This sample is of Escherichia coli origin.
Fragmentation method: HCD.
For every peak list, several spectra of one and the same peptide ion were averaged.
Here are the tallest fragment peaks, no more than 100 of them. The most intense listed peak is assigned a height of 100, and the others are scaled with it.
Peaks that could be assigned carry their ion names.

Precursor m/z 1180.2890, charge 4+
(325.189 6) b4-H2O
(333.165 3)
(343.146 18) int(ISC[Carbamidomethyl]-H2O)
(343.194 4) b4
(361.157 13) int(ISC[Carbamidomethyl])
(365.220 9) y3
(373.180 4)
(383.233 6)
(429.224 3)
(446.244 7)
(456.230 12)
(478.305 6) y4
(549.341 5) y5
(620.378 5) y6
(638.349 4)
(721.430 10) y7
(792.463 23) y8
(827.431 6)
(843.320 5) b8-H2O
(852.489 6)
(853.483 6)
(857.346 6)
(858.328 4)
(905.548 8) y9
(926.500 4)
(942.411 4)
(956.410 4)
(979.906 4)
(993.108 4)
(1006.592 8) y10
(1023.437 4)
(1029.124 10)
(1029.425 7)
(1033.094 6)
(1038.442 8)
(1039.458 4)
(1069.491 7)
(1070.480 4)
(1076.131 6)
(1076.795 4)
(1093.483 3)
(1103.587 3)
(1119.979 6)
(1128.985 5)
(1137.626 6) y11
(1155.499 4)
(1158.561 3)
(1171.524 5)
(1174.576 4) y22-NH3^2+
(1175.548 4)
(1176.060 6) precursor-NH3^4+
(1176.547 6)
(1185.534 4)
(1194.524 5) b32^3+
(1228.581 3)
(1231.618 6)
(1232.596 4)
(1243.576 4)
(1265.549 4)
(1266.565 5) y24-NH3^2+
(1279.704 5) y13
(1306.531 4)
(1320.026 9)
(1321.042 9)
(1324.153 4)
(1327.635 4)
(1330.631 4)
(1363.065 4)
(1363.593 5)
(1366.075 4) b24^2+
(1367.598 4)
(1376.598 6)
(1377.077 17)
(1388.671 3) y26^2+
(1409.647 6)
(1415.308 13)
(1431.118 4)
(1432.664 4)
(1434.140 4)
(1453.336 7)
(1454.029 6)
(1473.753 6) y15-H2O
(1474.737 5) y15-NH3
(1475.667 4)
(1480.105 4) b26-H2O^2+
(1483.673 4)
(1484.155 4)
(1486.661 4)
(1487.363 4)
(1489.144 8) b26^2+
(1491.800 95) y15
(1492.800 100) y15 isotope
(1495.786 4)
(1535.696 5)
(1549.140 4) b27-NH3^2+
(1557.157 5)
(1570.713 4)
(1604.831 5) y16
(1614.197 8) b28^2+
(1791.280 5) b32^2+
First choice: GATIC[Carbamidomethyl]WGDDYISC[Carbamidomethyl]TRGELNAIDM[Oxidation]DMN[Deamidated]HIPDAAMTIATAALFAK
Est. probability: 40%
Other contenders: GATIC[Carbamidomethyl]WGDDYISC[Carbamidomethyl]TRGELN[Deamidated]AIDM[Oxidation]DMNHIPDAAMTIATAALFAK (confidence 25%); GATIC[Carbamidomethyl]WGDDYISC[Carbamidomethyl]TRGELNAIDMDM[Oxidation]N[Deamidated]HIPDAAMTIATAALFAK (confidence 20%)
The doubt is over which residue is modified.
Species: Escherichia coli